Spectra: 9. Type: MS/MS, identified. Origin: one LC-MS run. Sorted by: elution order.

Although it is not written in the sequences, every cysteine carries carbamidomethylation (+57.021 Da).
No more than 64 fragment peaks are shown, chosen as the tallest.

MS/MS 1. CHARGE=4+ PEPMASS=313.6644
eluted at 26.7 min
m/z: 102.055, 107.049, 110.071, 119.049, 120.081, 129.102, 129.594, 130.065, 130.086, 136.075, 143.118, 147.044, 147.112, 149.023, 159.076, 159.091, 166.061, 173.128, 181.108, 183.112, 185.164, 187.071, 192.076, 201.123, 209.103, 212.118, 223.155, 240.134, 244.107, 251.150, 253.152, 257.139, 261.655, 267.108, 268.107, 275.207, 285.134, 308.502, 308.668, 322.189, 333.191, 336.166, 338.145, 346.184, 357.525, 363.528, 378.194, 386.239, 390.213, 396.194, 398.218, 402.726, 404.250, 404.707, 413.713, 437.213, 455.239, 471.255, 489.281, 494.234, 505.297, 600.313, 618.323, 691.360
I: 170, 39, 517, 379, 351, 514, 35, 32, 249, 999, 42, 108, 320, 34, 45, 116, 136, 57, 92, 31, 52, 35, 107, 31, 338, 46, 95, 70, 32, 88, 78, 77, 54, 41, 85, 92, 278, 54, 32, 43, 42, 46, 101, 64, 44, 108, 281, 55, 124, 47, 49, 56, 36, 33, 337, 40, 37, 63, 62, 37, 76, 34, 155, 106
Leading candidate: YFHIGETEKK [0.99]
Explained intensity: 59% | From protein: Transmembrane emp24 domain-containing protein 9 (TMED9, Q9BVK6) | Residues whose order the peaks leave open: none
Fragment assignments: 102.055 immonium E, 110.071 immonium H, 120.081 immonium F, 129.102 y1-H2O, 129.594 y2-NH3(2+), 130.086 y1-NH3, 136.075 immonium Y, 147.112 y1, 159.076 internal GE-CO, 187.071 internal GE, 212.118 y5(3+), 223.155 internal HI-CO, 251.150 internal HI, 253.152 y4(2+), 257.139 internal FH-CO, 275.207 y2, 285.134 internal FH, 308.668 y5-H2O(2+), 346.184 y6(2+), 363.528 y9(3+), 386.239 y3-H2O, 398.218 internal FHI, 402.726 y7(2+), 404.250 y3, 437.213 internal HIGE, 455.239 internal FHIG, 471.255 y8(2+), 505.297 y4, 691.360 y6

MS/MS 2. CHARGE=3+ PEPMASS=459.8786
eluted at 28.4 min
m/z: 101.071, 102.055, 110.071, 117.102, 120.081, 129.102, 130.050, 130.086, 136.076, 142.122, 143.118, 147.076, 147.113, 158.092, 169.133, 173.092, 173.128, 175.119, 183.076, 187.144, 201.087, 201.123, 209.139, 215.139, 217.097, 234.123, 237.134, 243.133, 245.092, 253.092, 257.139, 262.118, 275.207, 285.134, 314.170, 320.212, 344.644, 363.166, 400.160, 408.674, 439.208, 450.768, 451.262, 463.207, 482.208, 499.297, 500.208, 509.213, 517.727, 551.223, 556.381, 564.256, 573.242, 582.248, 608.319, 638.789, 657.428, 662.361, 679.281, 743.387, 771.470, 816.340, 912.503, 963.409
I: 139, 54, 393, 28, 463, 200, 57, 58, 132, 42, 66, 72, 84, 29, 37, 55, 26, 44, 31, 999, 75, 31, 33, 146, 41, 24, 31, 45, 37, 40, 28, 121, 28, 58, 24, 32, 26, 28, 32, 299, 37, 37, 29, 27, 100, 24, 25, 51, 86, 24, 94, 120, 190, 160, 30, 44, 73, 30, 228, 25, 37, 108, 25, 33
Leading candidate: TLEAFHDTCRQ [0.99]
Explained intensity: 71% | From protein: Mediator of RNA polymerase II transcription subunit 27 (MED27, Q6P2C8) | Residues whose order the peaks leave open: C9-R10
Fragment assignments: 101.071 immonium Q, 102.055 immonium E, 110.071 immonium H, 120.081 immonium F, 130.050 y1-NH3, 147.076 y1, 173.092 internal EA-CO, 183.076 internal EA-H2O, 187.144 a2, 201.087 internal EA, 215.139 b2, 243.133 internal LE, 253.092 internal HD, 257.139 internal FH-CO, 285.134 internal FH, 314.170 internal LEA, 400.160 y6-NH3(2+), 408.674 y6(2+), 463.207 y3, 482.208 y7(2+), 509.213 y8-NH3(2+), 517.727 y8(2+), 564.256 y4, 573.242 y9-H2O(2+), 582.248 y9(2+), 638.789 y10(2+), 679.281 y5, 816.340 y6, 963.409 y7

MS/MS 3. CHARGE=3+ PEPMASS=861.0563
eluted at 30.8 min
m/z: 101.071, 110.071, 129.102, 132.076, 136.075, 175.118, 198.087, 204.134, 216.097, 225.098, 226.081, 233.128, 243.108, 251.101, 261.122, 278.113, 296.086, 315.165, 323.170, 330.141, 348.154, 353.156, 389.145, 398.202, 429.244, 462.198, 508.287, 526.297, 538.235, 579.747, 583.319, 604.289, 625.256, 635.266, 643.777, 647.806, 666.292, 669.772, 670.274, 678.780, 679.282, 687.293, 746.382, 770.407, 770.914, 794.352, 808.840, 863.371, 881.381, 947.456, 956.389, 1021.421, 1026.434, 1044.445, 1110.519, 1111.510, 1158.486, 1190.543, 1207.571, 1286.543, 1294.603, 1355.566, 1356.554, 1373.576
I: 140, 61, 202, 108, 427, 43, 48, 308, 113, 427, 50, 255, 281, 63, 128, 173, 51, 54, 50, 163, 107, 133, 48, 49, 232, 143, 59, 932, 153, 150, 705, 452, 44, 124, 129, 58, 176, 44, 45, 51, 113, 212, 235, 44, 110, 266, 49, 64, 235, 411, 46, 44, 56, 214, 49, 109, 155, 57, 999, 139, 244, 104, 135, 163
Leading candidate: SHQGQQQSYNQSPYSNYGPPQGK via the M+1 peak [0.90]
Explained intensity: 92% | From protein: Interleukin enhancer-binding factor 3 (ILF3, Q12906) | Residues whose order the peaks leave open: S1-H2, G4-Q5, S15-N16, P20-Q21, G22-K23
Fragment assignments: 101.071 immonium Q, 110.071 immonium H, 129.102 y1-H2O, 136.075 immonium Y, 198.087 internal QS-H2O, 204.134 y2, 216.097 internal QS, 225.098 b2, 233.128 internal PY-CO, 243.108 internal NQ, 251.101 internal SY, 261.122 internal PY, 278.113 internal YN, 315.165 y3-NH3, 323.170 internal PPQ, 330.141 internal NQS, 348.154 internal SPY, 353.156 b3, 429.244 y4, 462.198 internal PYSN, 526.297 y5, 538.235 b5, 579.747 b10(2+), 583.319 y6, 604.289 y11(2+), 625.256 internal PYSNY, 635.266 b11-NH3(2+), 643.777 b11(2+), 647.806 y12(2+), 666.292 b6, 678.780 b12-NH3(2+), 679.282 b12-NH3(2+) isotope, 687.293 b12(2+), 746.382 y7, 794.352 b7, 808.840 b14-NH3(2+), 863.371 b8-H2O, 881.381 b8, 947.456 y9, 1026.434 b9-H2O, 1044.445 b9, 1110.519 y10, 1158.486 b10, 1190.543 y11-NH3, 1207.571 y11, 1286.543 b11, 1294.603 y12, 1355.566 b12-H2O, 1356.554 b12-NH3, 1373.576 b12

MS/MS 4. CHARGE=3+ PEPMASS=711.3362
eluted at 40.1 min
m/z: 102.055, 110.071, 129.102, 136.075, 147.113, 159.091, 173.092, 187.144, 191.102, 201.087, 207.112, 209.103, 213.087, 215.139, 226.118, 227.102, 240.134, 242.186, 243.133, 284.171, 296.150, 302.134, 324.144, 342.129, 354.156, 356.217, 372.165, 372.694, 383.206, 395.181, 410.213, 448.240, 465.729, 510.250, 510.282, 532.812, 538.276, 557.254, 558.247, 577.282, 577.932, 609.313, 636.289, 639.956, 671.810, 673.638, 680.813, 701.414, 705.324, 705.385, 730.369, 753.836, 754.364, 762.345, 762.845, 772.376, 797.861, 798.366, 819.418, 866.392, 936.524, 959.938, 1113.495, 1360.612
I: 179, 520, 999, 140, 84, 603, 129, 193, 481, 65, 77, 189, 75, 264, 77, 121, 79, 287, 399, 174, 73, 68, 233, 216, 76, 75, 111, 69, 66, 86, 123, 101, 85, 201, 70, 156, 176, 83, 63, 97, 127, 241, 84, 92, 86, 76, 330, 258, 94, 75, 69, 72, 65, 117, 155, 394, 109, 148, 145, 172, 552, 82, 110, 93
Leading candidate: LTWHAYPEDAENKEKETA [0.99]
Explained intensity: 66% | From protein: Chromobox protein homolog 5 (CBX5, P45973) | Residues whose order the peaks leave open: P7-D9, A10-E11, N12-K13, K15-E16, T17-A18
Fragment assignments: 102.055 immonium E, 110.071 immonium H, 136.075 immonium Y, 159.091 immonium W, 173.092 y2-H2O, 187.144 a2, 191.102 y2, 201.087 internal AE, 209.103 internal HA, 215.139 b2, 227.102 internal PE, 296.150 internal WH-CO, 302.134 y3-H2O, 324.144 internal WH, 342.129 internal PED, 372.165 internal HAY, 383.206 b3-H2O, 395.181 internal WHA, 410.213 y7(2+), 448.240 y4, 465.729 y8-H2O(2+), 510.250 y9(2+), 510.282 a4, 538.276 b4, 557.254 b9(2+), 558.247 internal WHAY, 577.282 y5, 577.932 y15(3+), 609.313 b5, 639.956 y16(3+), 671.810 y12-H2O(2+), 673.638 y17(3+), 680.813 y12(2+), 705.324 parent-H2O(3+), 753.836 y13-NH3(2+), 754.364 b6-H2O, 762.345 y13(2+), 762.845 y13(2+) isotope, 772.376 b6, 797.861 y14(2+), 798.366 y14(2+) isotope, 819.418 y7, 866.392 y15(2+), 1113.495 b9, 1360.612 y12

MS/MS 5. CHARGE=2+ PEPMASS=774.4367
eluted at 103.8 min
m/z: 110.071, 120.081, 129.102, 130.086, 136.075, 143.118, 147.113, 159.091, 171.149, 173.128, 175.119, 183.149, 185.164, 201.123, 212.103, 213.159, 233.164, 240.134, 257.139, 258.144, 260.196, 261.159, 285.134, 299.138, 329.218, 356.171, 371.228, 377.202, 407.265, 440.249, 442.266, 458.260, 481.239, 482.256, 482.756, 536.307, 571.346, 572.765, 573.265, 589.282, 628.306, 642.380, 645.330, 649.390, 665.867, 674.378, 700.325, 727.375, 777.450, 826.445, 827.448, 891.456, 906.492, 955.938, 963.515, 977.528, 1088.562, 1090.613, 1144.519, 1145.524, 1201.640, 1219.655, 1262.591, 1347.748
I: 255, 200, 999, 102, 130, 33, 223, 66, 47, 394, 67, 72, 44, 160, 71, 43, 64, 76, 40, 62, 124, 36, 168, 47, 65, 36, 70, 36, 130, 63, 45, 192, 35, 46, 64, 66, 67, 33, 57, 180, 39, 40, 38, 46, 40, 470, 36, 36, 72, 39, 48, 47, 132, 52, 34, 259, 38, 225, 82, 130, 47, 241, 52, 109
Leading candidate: TVKELAEQLEFIK [0.99]
Explained intensity: 68% | From protein: Laminin subunit beta-1 (LAMB1, P07942) | Residues whose order the peaks leave open: T1-V2
Fragment assignments: 120.081 immonium F, 129.102 y1-H2O, 130.086 y1-NH3, 147.113 y1, 173.128 a2, 201.123 b2, 233.164 internal FI-CO, 240.134 internal KE-H2O, 258.144 internal KE, 260.196 y2, 261.159 internal FI, 329.218 b3, 371.228 internal KEL, 407.265 y3, 440.249 b4-H2O, 442.266 internal KELA, 458.260 b4, 536.307 y4, 571.346 b5, 642.380 b6, 649.390 y5, 665.867 y11-NH3(2+), 674.378 y11(2+), 777.450 y6, 906.492 y7, 977.528 y8, 1090.613 y9, 1201.640 y10-H2O, 1219.655 y10, 1347.748 y11

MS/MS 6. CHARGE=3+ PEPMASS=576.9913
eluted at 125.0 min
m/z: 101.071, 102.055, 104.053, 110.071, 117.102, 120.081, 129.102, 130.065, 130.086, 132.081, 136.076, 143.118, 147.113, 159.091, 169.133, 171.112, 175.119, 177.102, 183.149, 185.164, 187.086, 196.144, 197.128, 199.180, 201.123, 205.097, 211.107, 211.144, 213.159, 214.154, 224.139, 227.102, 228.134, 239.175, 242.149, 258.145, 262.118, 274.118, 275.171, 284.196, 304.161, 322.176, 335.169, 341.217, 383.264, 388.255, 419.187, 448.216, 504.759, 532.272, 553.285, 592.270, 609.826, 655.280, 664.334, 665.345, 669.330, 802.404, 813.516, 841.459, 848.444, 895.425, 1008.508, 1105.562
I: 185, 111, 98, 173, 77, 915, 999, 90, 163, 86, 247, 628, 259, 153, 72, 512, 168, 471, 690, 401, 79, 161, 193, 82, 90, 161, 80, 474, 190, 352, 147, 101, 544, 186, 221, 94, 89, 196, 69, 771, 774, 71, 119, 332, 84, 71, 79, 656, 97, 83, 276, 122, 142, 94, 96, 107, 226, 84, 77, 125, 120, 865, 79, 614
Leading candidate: GLLVQLPLPEHIDER [0.99]
Explained intensity: 45% | From protein: Bifunctional methylenetetrahydrofolate dehydrogenase/cyclohydrolase, mitochondrial (MTHFD2, P13995) | Residues whose order the peaks leave open: G1-L2, P9-E10
Fragment assignments: 101.071 immonium Q, 102.055 immonium E, 110.071 immonium H, 143.118 a2, 171.112 b2, 175.119 y1, 284.196 b3, 304.161 y2, 335.169 y5(2+), 341.217 internal LVQ, 383.264 b4, 419.187 y3, 448.216 y7(2+), 504.759 y8(2+), 532.272 y4, 553.285 y9(2+), 592.270 internal PEHID, 609.826 y10(2+), 665.345 y11-NH3(2+), 669.330 y5, 895.425 y7, 1008.508 y8, 1105.562 y9

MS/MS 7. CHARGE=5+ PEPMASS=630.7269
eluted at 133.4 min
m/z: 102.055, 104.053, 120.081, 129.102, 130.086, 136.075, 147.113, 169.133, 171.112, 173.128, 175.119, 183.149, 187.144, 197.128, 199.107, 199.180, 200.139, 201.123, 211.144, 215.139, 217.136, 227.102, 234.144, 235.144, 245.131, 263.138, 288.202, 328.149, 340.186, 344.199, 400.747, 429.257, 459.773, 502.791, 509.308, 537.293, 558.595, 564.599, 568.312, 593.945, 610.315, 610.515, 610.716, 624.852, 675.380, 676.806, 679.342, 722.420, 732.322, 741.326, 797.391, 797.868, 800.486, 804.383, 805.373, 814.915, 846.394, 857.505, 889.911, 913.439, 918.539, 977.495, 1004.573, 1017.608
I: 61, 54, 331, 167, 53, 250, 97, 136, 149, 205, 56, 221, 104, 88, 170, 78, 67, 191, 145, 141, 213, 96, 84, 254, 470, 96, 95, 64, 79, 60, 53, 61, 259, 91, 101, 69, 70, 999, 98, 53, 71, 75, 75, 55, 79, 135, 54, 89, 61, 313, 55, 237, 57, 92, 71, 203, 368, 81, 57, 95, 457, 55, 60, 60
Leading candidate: [Carbamyl]-RLLEYTPTARLTPLEACAHSFFDELR [0.90]
Explained intensity: 35% | From protein: Glycogen synthase kinase-3 beta (GSK3B, P49841) | Residues whose order the peaks leave open: R1-T12, A16-H19, S20-F21, F22-E24
Fragment assignments: 102.055 immonium E, 120.081 immonium F, 136.075 immonium Y, 175.119 y1, 288.202 y2, 340.186 internal PLE, 564.599 y14(3+), 676.806 y11(2+), 679.342 y5, 732.322 y12-H2O(2+), 741.326 y12(2+), 797.868 y13(2+), 846.394 y14(2+), 913.439 y7

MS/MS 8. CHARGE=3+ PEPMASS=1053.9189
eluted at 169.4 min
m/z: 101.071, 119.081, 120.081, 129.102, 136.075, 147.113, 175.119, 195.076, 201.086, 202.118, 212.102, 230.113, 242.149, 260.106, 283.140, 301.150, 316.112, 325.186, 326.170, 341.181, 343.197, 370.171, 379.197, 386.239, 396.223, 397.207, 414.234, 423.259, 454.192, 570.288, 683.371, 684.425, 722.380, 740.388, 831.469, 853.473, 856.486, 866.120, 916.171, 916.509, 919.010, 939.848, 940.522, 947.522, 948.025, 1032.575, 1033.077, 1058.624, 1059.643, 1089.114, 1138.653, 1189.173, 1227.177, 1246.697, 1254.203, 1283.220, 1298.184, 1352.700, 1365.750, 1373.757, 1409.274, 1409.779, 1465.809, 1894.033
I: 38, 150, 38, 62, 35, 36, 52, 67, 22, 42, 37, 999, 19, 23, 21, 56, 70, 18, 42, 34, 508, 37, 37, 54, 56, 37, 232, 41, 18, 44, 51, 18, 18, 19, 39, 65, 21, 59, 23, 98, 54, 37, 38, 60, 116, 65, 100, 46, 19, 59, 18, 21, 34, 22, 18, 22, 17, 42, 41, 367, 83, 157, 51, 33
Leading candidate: TQIAPGSQTVLGIGPGPADLIDKVTGHLKLY [0.90]
Explained intensity: 73% | From protein: Peptidyl-tRNA hydrolase 2, mitochondrial (PTRH2, Q9Y3E5) | Residues whose order the peaks leave open: T1-Q2, P5-Q8, G12-I13, P15-D22, K23-V24, T25-L28, K29-Y31
Fragment assignments: 101.071 immonium Q, 136.075 immonium Y, 202.118 a2, 212.102 b2-H2O, 230.113 b2, 242.149 internal QI, 325.186 b3-H2O, 326.170 b3-NH3, 343.197 b3, 370.171 internal PGSQ, 386.239 a4, 396.223 b4-H2O, 397.207 b4-NH3, 414.234 b4, 423.259 y3, 570.288 internal PGSQTV, 831.469 y7, 919.010 y17(2+), 939.848 y28(3+), 947.522 y18(2+), 948.025 y18(2+) isotope, 1032.575 y20(2+), 1033.077 y20(2+) isotope, 1058.624 y9, 1089.114 y21(2+), 1138.653 y22(2+), 1189.173 y23(2+), 1373.757 y27(2+), 1409.274 y28(2+), 1409.779 y28(2+) isotope, 1465.809 y29(2+), 1894.033 y18

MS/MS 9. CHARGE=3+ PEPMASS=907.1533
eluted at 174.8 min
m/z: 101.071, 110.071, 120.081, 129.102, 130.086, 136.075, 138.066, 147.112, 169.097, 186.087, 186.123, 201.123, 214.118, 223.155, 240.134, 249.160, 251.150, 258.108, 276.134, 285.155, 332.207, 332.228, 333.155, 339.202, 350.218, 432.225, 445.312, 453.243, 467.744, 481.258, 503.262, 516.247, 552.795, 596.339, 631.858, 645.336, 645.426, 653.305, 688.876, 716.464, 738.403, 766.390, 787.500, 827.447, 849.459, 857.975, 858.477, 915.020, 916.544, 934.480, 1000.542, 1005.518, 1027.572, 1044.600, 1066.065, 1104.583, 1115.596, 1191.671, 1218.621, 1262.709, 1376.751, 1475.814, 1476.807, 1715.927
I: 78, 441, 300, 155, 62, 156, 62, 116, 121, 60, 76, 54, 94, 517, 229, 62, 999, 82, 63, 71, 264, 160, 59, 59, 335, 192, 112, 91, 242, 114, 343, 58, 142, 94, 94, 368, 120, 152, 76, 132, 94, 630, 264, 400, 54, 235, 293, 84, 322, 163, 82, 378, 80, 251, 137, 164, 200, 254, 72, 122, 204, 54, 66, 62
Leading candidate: [Gln->pyro-Glu]-QKHLVMGDIPAAVNAFQEAASLLGKK [0.90]
Explained intensity: 76% | From protein: Nuclear autoantigenic sperm protein (NASP, P49321) | Residues whose order the peaks leave open: Q1-K2, H3-L4, G7-I9, P10-A12, S21-L22, G24-K25
Fragment assignments: 101.071 immonium Q, 110.071 immonium H, 120.081 immonium F, 129.102 y1-H2O, 130.086 y1-NH3, 147.112 y1, 169.097 internal PA, 186.087 internal NA, 186.123 internal GK, 201.123 internal SL, 214.118 internal VN, 223.155 internal HL-CO, 240.134 b2, 251.150 internal HL, 258.108 internal QE, 276.134 internal FQ, 285.155 internal AVN, 332.228 y3, 333.155 internal NAF, 339.202 internal PAAV, 350.218 internal HLV, 432.225 internal VNAF, 445.312 y4, 453.243 internal PAAVN, 481.258 internal HLVM, 503.262 b9(2+), 596.339 y11(2+), 631.858 y12(2+), 645.426 y6, 688.876 y13(2+), 716.464 y7, 787.500 y8, 827.447 y24(3+), 849.459 y17-NH3(2+), 857.975 y17(2+), 858.477 y17(2+) isotope, 916.544 y9, 1000.542 y20(2+), 1005.518 b9, 1027.572 y10-NH3, 1044.600 y10, 1066.065 y21(2+), 1115.596 y22(2+), 1191.671 y11, 1262.709 y12, 1376.751 y13, 1475.814 y14, 1476.807 y14 isotope

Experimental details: The sample was obtained from Homo sapiens. Conditions of this sample: method: strong cation exchange fractionation; extract: strong cation exchange peptide fraction; fraction: SCX fraction X. Tandem mass spectra were obtained by HCD.